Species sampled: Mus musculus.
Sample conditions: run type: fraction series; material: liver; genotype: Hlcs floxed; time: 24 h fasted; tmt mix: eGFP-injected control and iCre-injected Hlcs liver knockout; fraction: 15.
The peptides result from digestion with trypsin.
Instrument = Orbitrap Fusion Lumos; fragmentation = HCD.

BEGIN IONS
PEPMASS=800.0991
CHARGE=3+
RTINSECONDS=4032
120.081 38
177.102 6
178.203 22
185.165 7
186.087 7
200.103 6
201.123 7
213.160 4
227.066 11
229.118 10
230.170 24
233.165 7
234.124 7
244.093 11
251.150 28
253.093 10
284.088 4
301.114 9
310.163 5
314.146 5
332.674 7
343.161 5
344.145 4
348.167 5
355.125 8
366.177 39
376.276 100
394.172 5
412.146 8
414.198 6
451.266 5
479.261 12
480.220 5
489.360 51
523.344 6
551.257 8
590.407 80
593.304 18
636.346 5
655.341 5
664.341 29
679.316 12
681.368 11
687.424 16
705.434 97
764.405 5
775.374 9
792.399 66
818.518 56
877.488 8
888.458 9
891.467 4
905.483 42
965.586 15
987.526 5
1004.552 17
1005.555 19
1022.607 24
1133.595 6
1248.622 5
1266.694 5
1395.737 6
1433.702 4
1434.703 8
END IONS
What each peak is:
* 376.276 = y1
* 489.360 = y2
* 590.407 = y3
* 705.434 = y4
* 818.518 = y5
* 965.586 = y6
* 1022.607 = y7
* 251.150 = b2
* 366.177 = b3
* 479.261 = b4
* 593.304 = b5
* 664.341 = b6
* 332.674 = b6^2
* 792.399 = b7
* 905.483 = b8
* 1004.552 = b9
* 1133.595 = b10
* 1248.622 = b11
* 1433.702 = b13
* 687.424 = y4-18
* 348.167 = b3-18
* 775.374 = b7-17
* 888.458 = b8-17
* 987.526 = b9-17
* 451.266 = a4
* 636.346 = a6
* 764.405 = a7
* 877.488 = a8
* 185.165 = int. LV-28
* 186.087 = int. NA
* 200.103 = int. AQ
* 201.123 = int. DI-28
* 213.160 = int. LV
* 229.118 = int. DI
* 244.093 = int. DQ
* 253.093 = int. HD
* 301.114 = int. DQG
* 314.146 = int. NAQ
* 343.161 = int. DIN
* 344.145 = int. VED
* 414.198 = int. DINA
* 480.220 = int. HDIN
* 120.081 = F immonium
* 230.170 = intact tag
* 1005.555 = b9 isotope
Putative peptide: LHDINAQLVEDQGFLDTLK(tmt) [99%]
Formula: C104[13C]4H173N26[15N]O34 | Monoisotopic mass: 2397.2743 Da | Intensity explained: 87% | Bond coverage: 17 of 18 | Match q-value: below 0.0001 | From protein: AP-1 complex subunit beta-1 (Ap1b1, O35643)